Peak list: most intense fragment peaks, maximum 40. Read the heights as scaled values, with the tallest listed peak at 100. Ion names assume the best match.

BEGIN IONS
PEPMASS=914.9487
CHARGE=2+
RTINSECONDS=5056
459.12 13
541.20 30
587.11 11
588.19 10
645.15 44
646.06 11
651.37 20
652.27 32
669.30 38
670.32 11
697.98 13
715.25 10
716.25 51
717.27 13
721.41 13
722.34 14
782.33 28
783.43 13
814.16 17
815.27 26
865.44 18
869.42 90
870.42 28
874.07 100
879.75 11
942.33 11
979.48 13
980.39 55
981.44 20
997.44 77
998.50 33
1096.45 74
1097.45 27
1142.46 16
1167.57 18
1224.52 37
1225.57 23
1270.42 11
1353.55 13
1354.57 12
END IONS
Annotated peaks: 541.20 -> y5; 669.30 -> y6; 782.33 -> y7; 869.42 -> y8; 997.44 -> y9; 1096.45 -> y10; 1167.57 -> y11; 1224.52 -> y12; 1353.55 -> y13; 652.27 -> y6-NH3; 979.48 -> y9-H2O; 980.39 -> y9-NH3; 459.12 -> b4-NH3; 587.11 -> b5-H2O; 645.15 -> b6-NH3; 715.25 -> b7-H2O; 716.25 -> b7-NH3; 814.16 -> b8-H2O; 942.33 -> b9-H2O; 1142.46 -> b11-H2O; 1270.42 -> b12-H2O; 815.27 -> b8-NH3 or y15++; 646.06 -> b6-NH3 13C; 670.32 -> y6 13C; 717.27 -> b7-NH3 13C; 783.43 -> y7 13C; 870.42 -> y8 13C; 981.44 -> y9-NH3 13C; 998.50 -> y9 13C; 1097.45 -> y10 13C; 1225.57 -> y12 13C; 1354.57 -> y13 13C
Best hit: QAEM(+15.99)EGAVQSIQGELSK(+8.01)
Confidence: 0.99
PTMs: oxidation on M4 and a heavy SILAC label on K17 | Monoisotopic mass: 1827.8764 Da | Mass error: +3.5 ppm | Cleavages seen: 9 of 16 | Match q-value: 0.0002 | Species: Homo sapiens | Measured neutral mass: 1827.883 Da | Order taken from the database: Q1-M4, G13-K17

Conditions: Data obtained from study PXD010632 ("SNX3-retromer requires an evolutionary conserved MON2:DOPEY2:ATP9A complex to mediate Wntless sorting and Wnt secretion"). The sample analysed here came from Homo sapiens. The sample: strain: RPE-1; material: cell lysate; extract: GFP nanotrap immunoprecipitation; silac channels: GFP (light), GFP-SNX3 (medium), GFP-SNX12 (heavy). The enzyme used for digestion was trypsin. Acquisition: CID on LTQ Orbitrap Velos. Expect fragment mass errors of up to 0.5 m/z.